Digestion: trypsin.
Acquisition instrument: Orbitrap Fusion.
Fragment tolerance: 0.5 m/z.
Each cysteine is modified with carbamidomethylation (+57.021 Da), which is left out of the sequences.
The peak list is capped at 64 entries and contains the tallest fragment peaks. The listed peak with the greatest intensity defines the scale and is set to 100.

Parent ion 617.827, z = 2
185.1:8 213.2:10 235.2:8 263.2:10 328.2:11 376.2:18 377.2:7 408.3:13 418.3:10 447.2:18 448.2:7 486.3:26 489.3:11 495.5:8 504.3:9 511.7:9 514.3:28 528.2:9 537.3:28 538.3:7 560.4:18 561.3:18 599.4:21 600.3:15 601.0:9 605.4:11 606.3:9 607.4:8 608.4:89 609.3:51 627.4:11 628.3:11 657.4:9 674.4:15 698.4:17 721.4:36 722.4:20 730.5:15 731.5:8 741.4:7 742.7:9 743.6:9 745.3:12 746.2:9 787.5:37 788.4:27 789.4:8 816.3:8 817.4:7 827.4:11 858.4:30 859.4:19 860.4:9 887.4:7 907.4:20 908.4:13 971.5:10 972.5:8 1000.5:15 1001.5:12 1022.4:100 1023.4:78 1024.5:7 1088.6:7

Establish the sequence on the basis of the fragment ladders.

Converting the precursor at m/z 617.827 (2+) to neutral mass gives 1233.639 Da.

y ions, from the C-terminus, starting at water plus a proton (19.018):
y(n) 408.3: +389.3 = an unassigned stretch
y(n) 537.3: +129.0 = E
y(n) 608.4: +71.1 = A
y(n) 721.4: +113.0 = L/I
y(n) 907.4: +186.0 = W
y(n) 1022.4: +115.0 = D
Gap between the last y ion and the whole peptide (MH+): 212.2 = perhaps D + P, or L/I + V (order unknown)

b series, N-terminal residue first, counted from a proton (1.007):
b2 213.2: +212.2 = perhaps D + P, or L/I + V (order unknown)
b3 328.2: +115.0 = D
b4 514.3: +186.1 = W
b5 627.4: +113.1 = L/I
b6 698.4: +71.0 = A
b7 827.4: +129.0 = E
b9 1088.6: +261.2 = perhaps C(+57.02) + T, or F + N, or M(+15.99) + N (order unknown)
What is left from the last b ion to MH+ less water: 128.0 = K/Q

These singly charged ions give only part of the sequence: (212.2 Da)DWLAE(261.2 Da)(K/Q). Leu and Ile weigh the same, so both are written L.

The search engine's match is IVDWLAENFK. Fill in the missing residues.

IV accounts for the 212.2 gap (calc. 212.152).
NF accounts for the 261.2 gap (calc. 261.111).
Its calculated mass is 1233.639 Da, and the precursor gives 1233.639.

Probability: 0.99
Marked peaks: 408.3 y3; 537.3 y4; 608.4 y5; 721.4 y6; 907.4 y7; 1022.4 y8; 561.3 y9++; 213.2 b2; 328.2 b3; 514.3 b4; 627.4 b5; 698.4 b6; 827.4 b7; 1088.6 b9; 185.1 a2; 486.3 a4; 599.4 a5; 538.3 y4 iso1; 722.4 y6 iso1; 908.4 y7 iso1; 1023.4 y8 iso1